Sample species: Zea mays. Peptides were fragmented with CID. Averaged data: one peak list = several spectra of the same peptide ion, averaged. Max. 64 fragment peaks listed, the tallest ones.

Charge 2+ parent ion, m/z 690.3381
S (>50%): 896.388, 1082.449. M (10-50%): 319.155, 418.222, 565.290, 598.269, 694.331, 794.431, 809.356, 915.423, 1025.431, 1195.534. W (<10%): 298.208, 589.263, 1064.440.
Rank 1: ALLGESN(deam)EFVGDK 99%
Formula: C60H94N14O23 | Theoretical neutral mass: 1378.6616 Da | Share of listed intensity explained: 84% | Source protein: Triosephosphate isomerase, cytosolic (P12863) | Taxon: Zea mays
Assigned peaks: 298.21 = b3, 319.16 = y3, 418.22 = y4, 565.29 = y5, 589.26 = y11-H2O++, 598.27 = y11++, 694.33 = y6, 809.36 = y7, 896.39 = y8, 1025.43 = y9, 1064.44 = y10-H2O, 1082.45 = y10, 1195.53 = y11